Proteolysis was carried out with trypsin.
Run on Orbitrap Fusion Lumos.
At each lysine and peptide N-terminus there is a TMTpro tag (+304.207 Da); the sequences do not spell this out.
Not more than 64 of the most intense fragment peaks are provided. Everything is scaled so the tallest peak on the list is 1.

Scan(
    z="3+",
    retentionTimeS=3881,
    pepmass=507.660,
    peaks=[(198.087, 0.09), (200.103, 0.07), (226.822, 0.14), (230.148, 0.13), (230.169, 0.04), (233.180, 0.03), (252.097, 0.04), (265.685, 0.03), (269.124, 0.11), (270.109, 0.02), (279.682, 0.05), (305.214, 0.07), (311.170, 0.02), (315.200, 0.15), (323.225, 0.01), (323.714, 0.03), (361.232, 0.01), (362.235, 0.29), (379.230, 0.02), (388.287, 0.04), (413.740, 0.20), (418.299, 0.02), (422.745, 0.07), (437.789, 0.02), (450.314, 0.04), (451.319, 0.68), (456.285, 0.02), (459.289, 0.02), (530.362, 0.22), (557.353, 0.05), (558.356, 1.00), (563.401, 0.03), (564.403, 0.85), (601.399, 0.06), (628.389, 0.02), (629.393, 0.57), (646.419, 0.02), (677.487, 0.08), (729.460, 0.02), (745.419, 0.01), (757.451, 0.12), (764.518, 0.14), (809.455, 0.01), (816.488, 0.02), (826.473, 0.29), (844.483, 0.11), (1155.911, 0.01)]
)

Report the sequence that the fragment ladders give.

The neutral mass is 1519.958 Da for the 3+ precursor at m/z 507.660.

y series from the C-terminal end, starting value H2O + H+ (19.018):
y1 451.319: +432.301 = K(+304.21)
y2 564.403: +113.084 = L/I
y3 677.487: +113.084 = L/I
y4 764.518: +87.031 = S
Last y ion to MH+: 756.45 = residues left unassigned

b series, N-terminal end first, starting from the mass of a proton (1.007):
b1 362.235: +361.228 = G with the terminal +304.21
b2 459.289: +97.054 = P
b3 558.356: +99.067 = V
b4 629.393: +71.037 = A
b5 757.451: +128.058 = Q
b6 844.483: +87.032 = S
Step from the final b ion to the whole peptide (MH+ - H2O): 658.47 = residues left unassigned

Matched peptide: GPVAQSILK. Calculated mass: 1519.958 Da. Note that the steps do not separate L from I.

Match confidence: 0.95
Matched peaks: 558.356 -> b3, 564.403 -> y2, 451.319 -> y1, 629.393 -> b4, 362.235 -> b1, 826.473 -> b6-H2O, 530.362 -> a3, 764.518 -> y4, 757.451 -> b5, 844.483 -> b6, 677.487 -> y3, 200.103 -> int. AQ, 305.214 -> tag ion, 601.399 -> a4, 437.789 -> y5-H2O++, 459.289 -> b2, 816.488 -> a6, 729.460 -> a5